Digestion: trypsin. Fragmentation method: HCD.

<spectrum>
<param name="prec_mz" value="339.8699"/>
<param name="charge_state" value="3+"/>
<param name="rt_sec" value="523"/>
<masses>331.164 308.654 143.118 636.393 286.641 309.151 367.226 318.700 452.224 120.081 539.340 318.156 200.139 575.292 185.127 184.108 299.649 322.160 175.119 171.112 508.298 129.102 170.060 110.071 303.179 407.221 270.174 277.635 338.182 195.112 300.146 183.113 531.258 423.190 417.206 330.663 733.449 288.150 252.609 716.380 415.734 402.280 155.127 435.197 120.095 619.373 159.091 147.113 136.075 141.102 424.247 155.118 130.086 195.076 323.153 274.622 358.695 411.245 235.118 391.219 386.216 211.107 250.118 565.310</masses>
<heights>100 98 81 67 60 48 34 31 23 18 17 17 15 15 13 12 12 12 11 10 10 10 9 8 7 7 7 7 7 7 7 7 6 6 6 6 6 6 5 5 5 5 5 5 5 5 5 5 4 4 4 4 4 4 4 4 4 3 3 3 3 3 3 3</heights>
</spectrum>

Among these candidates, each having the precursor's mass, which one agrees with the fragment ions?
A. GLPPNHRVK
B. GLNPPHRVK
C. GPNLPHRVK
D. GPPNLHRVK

Candidate B, GLNPPHRVK.

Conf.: high, 99%
Peak annotations: 147.113 (y(1)), 402.280 (y(3)), 539.340 (y(4)), 270.174 (y(4)^2+), 636.393 (y(5)), 318.700 (y(5)^2+), 733.449 (y(6)), 367.226 (y(6)^2+), 424.247 (y(7)^2+), 171.112 (b(2)), 129.102 (y(1)-H2O), 130.086 (y(1)-NH3), 415.734 (y(7)-NH3^2+), 143.118 (a(2)), 391.219 (PHR internal), 110.071 (immonium H)